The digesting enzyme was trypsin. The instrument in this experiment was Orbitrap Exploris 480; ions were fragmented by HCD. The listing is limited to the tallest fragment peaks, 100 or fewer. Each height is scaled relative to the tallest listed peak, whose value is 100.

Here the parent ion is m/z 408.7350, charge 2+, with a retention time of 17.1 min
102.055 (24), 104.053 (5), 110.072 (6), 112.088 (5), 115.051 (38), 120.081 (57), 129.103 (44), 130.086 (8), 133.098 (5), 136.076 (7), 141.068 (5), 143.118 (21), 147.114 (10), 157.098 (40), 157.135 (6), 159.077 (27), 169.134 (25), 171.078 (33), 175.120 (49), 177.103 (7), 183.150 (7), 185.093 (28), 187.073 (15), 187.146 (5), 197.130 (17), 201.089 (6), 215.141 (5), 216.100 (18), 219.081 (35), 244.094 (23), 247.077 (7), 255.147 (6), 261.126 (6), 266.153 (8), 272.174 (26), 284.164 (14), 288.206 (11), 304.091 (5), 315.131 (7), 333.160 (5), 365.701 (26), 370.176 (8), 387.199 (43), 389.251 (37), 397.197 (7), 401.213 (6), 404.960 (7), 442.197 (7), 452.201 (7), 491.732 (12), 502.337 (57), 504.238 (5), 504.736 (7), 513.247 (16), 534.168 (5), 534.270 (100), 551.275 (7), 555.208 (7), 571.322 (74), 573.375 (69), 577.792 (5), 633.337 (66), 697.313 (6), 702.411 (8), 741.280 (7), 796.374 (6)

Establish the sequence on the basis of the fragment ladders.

The uncharged mass of the precursor at m/z 408.7350 (2+) is 815.455 Da.

Stepping through the y ions from the C-terminus, beginning from water plus a proton (19.018):
y1 175.120: +156.102 = R
y2 288.206: +113.086 = L/I
y3 389.251: +101.045 = T
y4 502.337: +113.086 = L/I
y5 573.375: +71.038 = A
y6 702.411: +129.036 = E
Beyond the last y ion, up to the whole peptide (MH+): 114.05 = a gap consistent with N, or G + G

The b series goes from the N-terminus, and its starting value is a proton (1.007):
b(n) 115.051: +114.044 = a gap consistent with N, or G + G
b(n) 244.094: +129.043 = E
b(n) 315.131: +71.037 = A

So far the sequence reads [gap 114.044]EALTLR, with masses in place of the unread parts. Leu and Ile weigh the same, so both are written L.

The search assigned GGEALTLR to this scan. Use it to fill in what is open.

- GG: calculated 114.043, observed 114.044
Calculated mass 815.450 Da; observed 815.455 Da.

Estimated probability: 0.99
Annotated peaks: y5 573.375, y4 502.337, y1 175.120, b2 115.051, y3 389.251, imm(E) 102.055, b3 244.094, a3 216.100, y2 288.206, y6 702.411, b4 315.131, imm(R-NH3) 112.088